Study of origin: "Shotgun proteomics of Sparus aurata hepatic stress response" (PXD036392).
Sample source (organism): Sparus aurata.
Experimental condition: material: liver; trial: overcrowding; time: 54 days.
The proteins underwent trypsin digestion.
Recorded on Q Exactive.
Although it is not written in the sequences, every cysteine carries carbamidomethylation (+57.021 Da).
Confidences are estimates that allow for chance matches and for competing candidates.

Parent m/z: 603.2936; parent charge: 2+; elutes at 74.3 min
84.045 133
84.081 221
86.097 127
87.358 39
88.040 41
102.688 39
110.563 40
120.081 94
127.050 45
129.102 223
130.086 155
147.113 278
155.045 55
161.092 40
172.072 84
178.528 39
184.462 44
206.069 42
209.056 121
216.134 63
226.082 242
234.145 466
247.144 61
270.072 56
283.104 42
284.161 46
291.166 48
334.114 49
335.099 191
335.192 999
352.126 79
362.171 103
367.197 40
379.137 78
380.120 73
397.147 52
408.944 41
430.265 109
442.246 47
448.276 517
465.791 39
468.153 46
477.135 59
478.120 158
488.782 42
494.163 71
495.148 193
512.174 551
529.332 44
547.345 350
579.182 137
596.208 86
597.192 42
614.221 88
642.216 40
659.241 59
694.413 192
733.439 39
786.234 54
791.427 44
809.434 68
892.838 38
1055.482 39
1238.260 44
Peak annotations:
147.113	y1 +K
234.145	y2 +S
335.192	y3 +T
448.276	y4 +I
547.345	y5 +V
694.413	y6 +F
809.434	y7 +D
226.082	b2 +(pyro)-QN
283.104	b3 +G
397.147	b4 +N
512.174	b5 +D
659.241	b6 +F
129.102	y1-H2O
130.086	y1-NH3
216.134	y2-H2O
430.265	y4-H2O
529.332	y5-H2O
791.427	y7-H2O
209.056	b2-NH3
379.137	b4-H2O
380.120	b4-NH3
494.163	b5-H2O
495.148	b5-NH3
642.216	b6-NH3
84.045	a1
172.072	int(NG)
247.144	int(FV)
362.171	int(DFV)
84.081	imm(K-NH3)
86.097	imm(L/I)
88.040	imm(D)
120.081	imm(F)
Possible identities:
  (pyro)-QNGNDFVITSK - 99%
Mods: cyclisation to pyroglutamate on the N-terminus; Formula: C52H80N14O19; Error: +0.2 ppm; Matched intensity: 76%; Backbone bonds with an ion: 9 of 10; Residues whose order the peaks leave open: Q1-N2